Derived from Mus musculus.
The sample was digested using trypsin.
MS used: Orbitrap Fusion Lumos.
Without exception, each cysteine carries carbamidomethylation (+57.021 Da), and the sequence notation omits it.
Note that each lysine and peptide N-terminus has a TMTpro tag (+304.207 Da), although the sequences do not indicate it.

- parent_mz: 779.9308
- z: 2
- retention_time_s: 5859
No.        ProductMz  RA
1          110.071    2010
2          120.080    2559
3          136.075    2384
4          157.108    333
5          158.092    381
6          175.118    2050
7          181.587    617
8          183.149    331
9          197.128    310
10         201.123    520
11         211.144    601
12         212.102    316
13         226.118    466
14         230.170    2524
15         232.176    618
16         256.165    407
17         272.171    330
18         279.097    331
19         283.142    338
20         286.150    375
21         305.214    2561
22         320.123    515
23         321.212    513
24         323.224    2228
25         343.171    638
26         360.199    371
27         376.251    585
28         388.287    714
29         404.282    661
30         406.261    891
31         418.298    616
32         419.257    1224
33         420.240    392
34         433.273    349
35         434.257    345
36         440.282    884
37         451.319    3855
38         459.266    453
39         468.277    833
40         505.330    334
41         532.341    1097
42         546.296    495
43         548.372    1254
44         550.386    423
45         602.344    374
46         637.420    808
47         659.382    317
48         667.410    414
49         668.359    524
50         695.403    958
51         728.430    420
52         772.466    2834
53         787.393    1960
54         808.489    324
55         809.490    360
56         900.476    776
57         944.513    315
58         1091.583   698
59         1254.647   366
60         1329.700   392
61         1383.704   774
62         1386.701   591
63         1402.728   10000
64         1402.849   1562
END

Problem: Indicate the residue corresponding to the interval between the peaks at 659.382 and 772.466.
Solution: Here the gap is 113.084, a match for leucine or isoleucine (L/I) with its residue mass of 113.084.

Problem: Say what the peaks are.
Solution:
120.080 F immonium
136.075 Y immonium
157.108 y1-H2O+
158.092 y1-NH3+
175.118 y1+
286.150 y2-NH3+
305.214 cleaved tag
320.123 internal FGD
343.171 y3-NH3+
360.199 y3+
440.282 a1+
459.266 y4+
468.277 b1+
546.296 y5+
659.382 y6+
772.466 y7+
787.393 b4+
900.476 b5+
944.513 y9+
1091.583 y10+

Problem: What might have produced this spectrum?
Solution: YFGDIISVGQR, probability 99%